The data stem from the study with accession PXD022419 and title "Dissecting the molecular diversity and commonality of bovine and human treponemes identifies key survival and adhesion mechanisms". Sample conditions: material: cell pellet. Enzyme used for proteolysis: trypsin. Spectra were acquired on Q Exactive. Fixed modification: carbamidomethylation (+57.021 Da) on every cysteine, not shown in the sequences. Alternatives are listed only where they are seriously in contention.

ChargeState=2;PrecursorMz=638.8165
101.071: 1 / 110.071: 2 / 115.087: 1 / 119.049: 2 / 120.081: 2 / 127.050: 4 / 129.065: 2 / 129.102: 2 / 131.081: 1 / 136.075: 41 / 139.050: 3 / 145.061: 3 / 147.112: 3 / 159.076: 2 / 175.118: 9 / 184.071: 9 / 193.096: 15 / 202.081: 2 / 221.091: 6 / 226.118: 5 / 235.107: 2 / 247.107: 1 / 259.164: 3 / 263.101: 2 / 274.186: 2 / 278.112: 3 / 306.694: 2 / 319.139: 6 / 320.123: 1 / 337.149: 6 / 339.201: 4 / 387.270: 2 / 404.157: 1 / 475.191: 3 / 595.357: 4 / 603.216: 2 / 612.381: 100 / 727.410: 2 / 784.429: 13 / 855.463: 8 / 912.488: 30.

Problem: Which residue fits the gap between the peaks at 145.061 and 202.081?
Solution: The residue mass of glycine (G) is 57.021, which matches the gap of 57.020.

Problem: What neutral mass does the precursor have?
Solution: With 1.00728 as the proton mass, (m/z − 1.00728) × 2 = 1275.618 Da.

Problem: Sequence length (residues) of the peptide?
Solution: Number of residues: 13.

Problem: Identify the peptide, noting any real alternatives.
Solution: GSGYGAGDPQLVR 99%

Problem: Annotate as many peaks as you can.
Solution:
y5 612.381
immonium Y 136.075
y9 912.488
GY-CO internal 193.096
y7 784.429
y1 175.118
b3-H2O 184.071
y8 855.463
GY internal 221.091
PQ internal 226.118
PQL internal 339.201
b2-H2O 127.050
y5-NH3 595.357
GYG internal 278.112
b2 145.061
b6-H2O 475.191
b3 202.081
GA internal 129.065
y6 727.410
y3 387.270
y2 274.186
immonium Q 101.071
b5-H2O 404.157

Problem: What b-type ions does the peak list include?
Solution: b2 and b3.

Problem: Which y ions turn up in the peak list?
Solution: y1, y2, y3, y5, y6, y7, y8 and y9.

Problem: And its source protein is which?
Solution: ATP-dependent zinc metalloprotease FtsH (ftsH, A0A0B7GPU4, Treponema phagedenis), residues 573 to 585 (shared; other genes: 1).

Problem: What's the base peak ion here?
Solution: Assignment for m/z 612.381: y5, i.e. the last 5 residues (PQLVR), charge 1+.